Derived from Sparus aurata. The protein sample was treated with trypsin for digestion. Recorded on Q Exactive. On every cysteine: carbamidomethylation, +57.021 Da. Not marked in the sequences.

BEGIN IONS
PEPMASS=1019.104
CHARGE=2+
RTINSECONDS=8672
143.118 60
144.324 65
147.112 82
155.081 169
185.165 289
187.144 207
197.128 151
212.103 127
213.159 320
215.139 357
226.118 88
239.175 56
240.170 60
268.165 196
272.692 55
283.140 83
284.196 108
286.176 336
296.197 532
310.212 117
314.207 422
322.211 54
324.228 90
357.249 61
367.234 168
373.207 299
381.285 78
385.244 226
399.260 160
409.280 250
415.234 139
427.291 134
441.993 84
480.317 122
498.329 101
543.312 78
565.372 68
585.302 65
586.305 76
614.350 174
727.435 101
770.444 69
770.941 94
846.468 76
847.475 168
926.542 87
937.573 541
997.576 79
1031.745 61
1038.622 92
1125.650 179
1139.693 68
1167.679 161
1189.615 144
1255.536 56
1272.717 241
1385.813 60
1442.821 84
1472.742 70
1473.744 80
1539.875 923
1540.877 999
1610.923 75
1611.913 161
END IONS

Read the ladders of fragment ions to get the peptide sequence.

Given a precursor m/z of 1019.104 and a charge of 2+, the neutral mass equals 2036.193 Da.

y ladder as read from the C-terminus, with water plus a proton (19.018) as the base:
y1 147.112: +128.094 = K
y3 373.207: +226.095 = possibly E + P
y5 543.312: +170.105 = possibly A + V, or G + L/I
y6 614.350: +71.038 = A
y7 727.435: +113.085 = L/I
y9 937.573: +210.138 = possibly L/I + P
y10 1038.622: +101.049 = T
y11 1125.650: +87.028 = S
y12 1272.717: +147.067 = F
y13 1385.813: +113.096 = L/I
y14 1442.821: +57.008 = G
y15 1539.875: +97.054 = P
y16 1610.923: +71.048 = A
End of the y ladder to MH+: 426.28 = an unread stretch

With a proton (1.007) as the starting point, the b ladder from the N-terminus reads:
b2 213.159: +212.152 = possibly L/I + V
b3 314.207: +101.048 = T
b4 427.291: +113.084 = L/I
b5 498.329: +71.038 = A

These steps get as far as [212.152]TLAPGLFST[210.138]LA[170.105][226.095]K, leaving the gaps open. L stands for leucine or isoleucine, which have the same mass.

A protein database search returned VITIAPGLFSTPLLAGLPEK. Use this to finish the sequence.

VI weighs 212.152, for the gap of 212.152.
PL weighs 210.137, for the gap of 210.138.
GL weighs 170.106, for the gap of 170.105.
PE weighs 226.095, for the gap of 226.095.
The whole peptide comes to 2036.192 Da, against 2036.193 measured.

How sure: 99%
Ion assignments: 147.112 = y1 | 155.081 = internal PG | 185.165 = a2 | 187.144 = internal IT-CO | 197.128 = internal IT-H2O | 213.159 = b2 | 215.139 = internal IT | 226.118 = internal APG | 268.165 = internal PGL | 286.176 = internal TIA | 296.197 = b3-H2O | 314.207 = b3 | 324.228 = internal PLL | 373.207 = y3 | 399.260 = internal ITIA | 409.280 = b4-H2O | 415.234 = internal PGLF | 427.291 = b4 | 480.317 = b5-H2O | 498.329 = b5 | 543.312 = y5 | 565.372 = internal PLLAGL | 614.350 = y6 | 727.435 = y7 | 770.444 = y15 2+ | 770.941 = y15 2+ isotope | 937.573 = y9 | 1038.622 = y10 | 1125.650 = y11 | 1272.717 = y12 | 1385.813 = y13 | 1442.821 = y14 | 1539.875 = y15 | 1540.877 = y15 isotope | 1610.923 = y16